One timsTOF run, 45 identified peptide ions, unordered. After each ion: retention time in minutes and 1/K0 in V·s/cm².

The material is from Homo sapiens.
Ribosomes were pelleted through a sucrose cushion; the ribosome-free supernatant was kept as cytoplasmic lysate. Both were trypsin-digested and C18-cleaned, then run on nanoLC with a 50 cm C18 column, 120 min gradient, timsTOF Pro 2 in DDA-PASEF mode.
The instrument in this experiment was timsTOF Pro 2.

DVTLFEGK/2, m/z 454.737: 54.4 min, 1/K0 0.782
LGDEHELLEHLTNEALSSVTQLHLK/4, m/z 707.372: 104.0 min, 1/K0 0.967
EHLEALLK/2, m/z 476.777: 41.5 min, 1/K0 0.828
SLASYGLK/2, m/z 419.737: 39.5 min, 1/K0 0.768
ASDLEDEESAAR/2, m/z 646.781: 21.8 min, 1/K0 0.898
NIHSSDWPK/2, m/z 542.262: 20.4 min, 1/K0 0.883
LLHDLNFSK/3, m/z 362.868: 47.1 min, 1/K0 0.718
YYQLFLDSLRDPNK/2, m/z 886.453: 78.3 min, 1/K0 1.157
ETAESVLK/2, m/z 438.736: 25.0 min, 1/K0 0.769
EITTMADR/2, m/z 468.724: 23.0 min, 1/K0 0.769
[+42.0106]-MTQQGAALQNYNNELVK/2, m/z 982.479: 75.6 min, 1/K0 1.220
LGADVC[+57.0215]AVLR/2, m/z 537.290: 61.1 min, 1/K0 0.835
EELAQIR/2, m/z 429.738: 29.9 min, 1/K0 0.794
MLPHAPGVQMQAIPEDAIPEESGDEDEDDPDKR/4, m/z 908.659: 72.8 min, 1/K0 1.042
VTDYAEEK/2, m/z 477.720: 14.0 min, 1/K0 0.795
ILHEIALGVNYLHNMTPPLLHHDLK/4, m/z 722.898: 89.2 min, 1/K0 0.989
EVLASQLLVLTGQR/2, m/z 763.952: 92.7 min, 1/K0 1.031
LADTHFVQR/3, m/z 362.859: 25.3 min, 1/K0 0.725
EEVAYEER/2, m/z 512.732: 18.7 min, 1/K0 0.835
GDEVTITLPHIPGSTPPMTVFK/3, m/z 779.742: 98.5 min, 1/K0 0.915
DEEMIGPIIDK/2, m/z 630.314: 68.9 min, 1/K0 0.940
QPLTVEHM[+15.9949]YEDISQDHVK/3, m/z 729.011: 43.8 min, 1/K0 0.943
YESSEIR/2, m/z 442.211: 14.5 min, 1/K0 0.790
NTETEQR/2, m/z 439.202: 2.8 min, 1/K0 0.750
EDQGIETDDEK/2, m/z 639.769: 14.6 min, 1/K0 0.929
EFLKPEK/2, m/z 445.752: 20.2 min, 1/K0 0.801
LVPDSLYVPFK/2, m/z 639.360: 86.0 min, 1/K0 0.927
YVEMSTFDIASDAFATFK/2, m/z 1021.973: 104.4 min, 1/K0 1.180
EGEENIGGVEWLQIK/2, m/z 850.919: 86.7 min, 1/K0 1.060
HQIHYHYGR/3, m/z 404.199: 9.7 min, 1/K0 0.726
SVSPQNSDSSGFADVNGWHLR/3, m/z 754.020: 66.9 min, 1/K0 1.006
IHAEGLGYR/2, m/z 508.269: 24.4 min, 1/K0 0.828
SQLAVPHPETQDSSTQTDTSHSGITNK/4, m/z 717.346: 37.8 min, 1/K0 0.947
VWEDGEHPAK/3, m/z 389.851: 15.2 min, 1/K0 0.696
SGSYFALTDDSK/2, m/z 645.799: 53.8 min, 1/K0 0.926
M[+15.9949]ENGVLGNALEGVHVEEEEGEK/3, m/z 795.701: 67.1 min, 1/K0 0.974
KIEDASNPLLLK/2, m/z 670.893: 52.3 min, 1/K0 0.973
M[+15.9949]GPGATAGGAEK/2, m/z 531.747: 9.5 min, 1/K0 0.813
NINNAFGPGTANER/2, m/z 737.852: 38.2 min, 1/K0 0.940
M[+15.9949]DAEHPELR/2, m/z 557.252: 15.7 min, 1/K0 0.857
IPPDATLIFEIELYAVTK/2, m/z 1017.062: 105.4 min, 1/K0 1.184
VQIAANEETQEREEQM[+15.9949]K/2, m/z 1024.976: 21.8 min, 1/K0 1.203
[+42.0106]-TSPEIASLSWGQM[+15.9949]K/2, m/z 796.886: 84.5 min, 1/K0 1.097
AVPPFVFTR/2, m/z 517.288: 76.1 min, 1/K0 0.836
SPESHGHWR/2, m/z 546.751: 9.0 min, 1/K0 0.856